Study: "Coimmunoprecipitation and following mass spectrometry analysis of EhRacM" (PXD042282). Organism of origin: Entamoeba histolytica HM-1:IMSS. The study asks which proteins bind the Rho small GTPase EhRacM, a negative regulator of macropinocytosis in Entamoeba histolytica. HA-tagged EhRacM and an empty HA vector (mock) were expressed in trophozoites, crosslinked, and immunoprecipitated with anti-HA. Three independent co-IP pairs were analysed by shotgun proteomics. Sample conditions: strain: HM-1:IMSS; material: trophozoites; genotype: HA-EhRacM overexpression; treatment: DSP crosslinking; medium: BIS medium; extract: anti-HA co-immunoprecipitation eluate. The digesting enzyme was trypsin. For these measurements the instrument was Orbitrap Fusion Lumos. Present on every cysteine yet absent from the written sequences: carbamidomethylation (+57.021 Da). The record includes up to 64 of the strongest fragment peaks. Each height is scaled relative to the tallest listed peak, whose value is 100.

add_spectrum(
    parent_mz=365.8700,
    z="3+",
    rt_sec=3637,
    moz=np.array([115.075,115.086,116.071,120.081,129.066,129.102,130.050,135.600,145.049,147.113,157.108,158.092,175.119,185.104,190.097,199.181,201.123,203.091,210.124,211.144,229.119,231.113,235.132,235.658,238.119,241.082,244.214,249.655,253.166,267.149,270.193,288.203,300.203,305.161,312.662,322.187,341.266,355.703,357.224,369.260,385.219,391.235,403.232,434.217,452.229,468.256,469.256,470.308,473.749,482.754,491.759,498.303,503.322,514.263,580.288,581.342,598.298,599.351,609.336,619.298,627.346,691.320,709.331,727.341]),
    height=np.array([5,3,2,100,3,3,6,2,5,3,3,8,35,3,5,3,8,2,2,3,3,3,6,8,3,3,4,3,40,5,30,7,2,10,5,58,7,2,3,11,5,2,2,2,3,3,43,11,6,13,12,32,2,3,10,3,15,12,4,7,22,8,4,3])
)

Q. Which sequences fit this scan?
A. LRVEEFFR (99%)

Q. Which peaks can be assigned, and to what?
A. 120.081 is imm F; 135.600 is b(2) 2+; 157.108 is y(1)-H2O; 158.092 is y(1)-NH3; 175.119 is y(1); 201.123 is int(VE-CO); 229.119 is int(VE); 235.132 is y(3) 2+; 249.655 is b(4) 2+; 253.166 is b(2)-NH3; 270.193 is b(2); 305.161 is y(2)-NH3; 322.187 is y(2); 341.266 is a(3); 369.260 is b(3); 385.219 is int(RVE); 452.229 is y(3)-NH3; 469.256 is y(3); 470.308 is a(4); 482.754 is y(7)-H2O 2+; 491.759 is y(7) 2+; 498.303 is b(4); 514.263 is int(RVEE); 580.288 is y(4)-H2O; 598.298 is y(4); 599.351 is a(5); 609.336 is b(5)-H2O; 627.346 is b(5); 709.331 is y(5)-H2O; 727.341 is y(5)

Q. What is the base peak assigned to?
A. That peak, m/z 120.081, is imm F: the immonium ion of phenylalanine.